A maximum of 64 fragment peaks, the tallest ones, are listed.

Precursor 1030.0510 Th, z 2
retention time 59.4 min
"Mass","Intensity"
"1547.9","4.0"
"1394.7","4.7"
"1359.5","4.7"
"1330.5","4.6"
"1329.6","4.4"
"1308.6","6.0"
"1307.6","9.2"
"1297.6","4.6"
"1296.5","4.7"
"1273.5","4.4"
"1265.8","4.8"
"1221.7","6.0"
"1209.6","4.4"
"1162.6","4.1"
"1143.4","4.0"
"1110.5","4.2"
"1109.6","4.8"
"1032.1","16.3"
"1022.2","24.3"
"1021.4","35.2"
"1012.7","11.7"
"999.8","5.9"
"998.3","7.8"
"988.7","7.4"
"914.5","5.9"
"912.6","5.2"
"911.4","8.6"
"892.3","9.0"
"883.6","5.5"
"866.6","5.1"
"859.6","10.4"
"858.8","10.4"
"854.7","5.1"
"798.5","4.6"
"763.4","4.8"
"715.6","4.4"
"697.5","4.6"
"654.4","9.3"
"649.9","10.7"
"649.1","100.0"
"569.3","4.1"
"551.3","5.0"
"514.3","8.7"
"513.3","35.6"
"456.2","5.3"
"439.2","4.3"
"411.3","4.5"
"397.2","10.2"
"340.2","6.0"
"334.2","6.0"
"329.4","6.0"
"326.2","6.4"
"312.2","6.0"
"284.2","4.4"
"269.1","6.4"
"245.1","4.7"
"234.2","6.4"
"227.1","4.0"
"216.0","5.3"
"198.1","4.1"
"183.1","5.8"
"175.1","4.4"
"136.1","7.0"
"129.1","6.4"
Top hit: YLGINSDGLVVGRSDAIGPR
Assignment confidence: fairly high
Other possibilities: none in contention
Chemical formula: C89H147N27O29; Precursor error: +0.8 ppm; Matched intensity: 43%; Bonds covered: 5 of 19; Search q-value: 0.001; Source protein: Protein FRG1 (Frg1, P97376); Protein positions: 116-135
Ions assigned: 175.1 (y1+); 513.3 (y5+); 649.1 (y13++); 892.3 (y18++); 334.2 (b3+); 763.4 (b7+); 312.2 (y3-NH3+); 911.4 (y9-NH3+); 1109.6 (y11-NH3+); 1221.7 (y12-H2O+); 1394.7 (y14-NH3+); 1021.4 (prec-H2O++); 514.3 (y5+ iso1); 912.6 (y9-NH3+ iso1); 1110.5 (y11-NH3+ iso1)

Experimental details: The sample was obtained from Mus musculus. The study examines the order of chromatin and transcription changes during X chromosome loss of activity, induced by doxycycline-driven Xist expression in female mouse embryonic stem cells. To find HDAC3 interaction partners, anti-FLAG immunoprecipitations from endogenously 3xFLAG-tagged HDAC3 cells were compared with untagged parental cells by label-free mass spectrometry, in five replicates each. Sample conditions: strain: TX1072 female embryonic stem cell line or derived clone; material: embryonic stem cell nuclear extract; extract: anti-FLAG immunoprecipitation, on-bead digest. The digest was prepared with trypsin. Acquisition details: instrument Orbitrap Fusion, fragmentation HCD. Fragments were measured at unit resolution, so match them within 0.5 m/z.